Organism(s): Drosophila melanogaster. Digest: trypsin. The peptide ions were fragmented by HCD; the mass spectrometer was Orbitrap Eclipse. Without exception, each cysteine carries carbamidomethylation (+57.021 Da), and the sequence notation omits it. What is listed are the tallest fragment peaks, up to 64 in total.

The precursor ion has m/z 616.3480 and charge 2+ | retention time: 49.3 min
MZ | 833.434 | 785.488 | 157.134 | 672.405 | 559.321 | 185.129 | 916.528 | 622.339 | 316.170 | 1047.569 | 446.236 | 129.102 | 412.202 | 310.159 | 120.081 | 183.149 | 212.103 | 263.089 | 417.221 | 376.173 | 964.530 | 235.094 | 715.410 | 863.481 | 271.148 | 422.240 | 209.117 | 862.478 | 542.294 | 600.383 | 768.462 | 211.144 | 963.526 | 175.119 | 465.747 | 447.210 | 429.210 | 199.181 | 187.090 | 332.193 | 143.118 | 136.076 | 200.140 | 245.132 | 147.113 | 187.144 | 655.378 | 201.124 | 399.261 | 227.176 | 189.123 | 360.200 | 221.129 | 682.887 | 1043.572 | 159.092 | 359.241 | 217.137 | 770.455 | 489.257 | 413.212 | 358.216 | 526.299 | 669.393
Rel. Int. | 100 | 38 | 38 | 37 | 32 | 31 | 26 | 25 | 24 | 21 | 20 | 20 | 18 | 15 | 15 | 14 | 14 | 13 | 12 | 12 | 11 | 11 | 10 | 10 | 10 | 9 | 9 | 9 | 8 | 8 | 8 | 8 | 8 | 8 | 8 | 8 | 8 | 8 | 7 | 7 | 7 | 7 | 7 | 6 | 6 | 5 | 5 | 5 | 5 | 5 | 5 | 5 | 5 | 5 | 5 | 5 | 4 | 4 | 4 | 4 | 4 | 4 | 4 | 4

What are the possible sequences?
AIMMLIINNAK [0.99]

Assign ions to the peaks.
  147.113 y1
  332.193 y3
  446.236 y4
  559.321 y5
  672.405 y6
  785.488 y7
  916.528 y8
  1047.569 y9
  185.129 b2
  316.170 b3
  447.210 b4
  129.102 y1-H2O
  200.140 y2-H2O
  201.124 y2-NH3
  429.210 y4-NH3
  542.294 y5-NH3
  157.134 a2
  358.216 int MLI
  376.173 int IMM
  413.212 int INNA
  489.257 int IMML
Further peaks fit a co-eluting peptide: ILKAGGEVLTFDQLALR, 3+, precursor 615.36. Ions: y1 175.119, b2 227.176, y3 359.241, y5 600.383, b7 669.393, y6 715.410, b8 768.462, y7 862.478, y8 963.526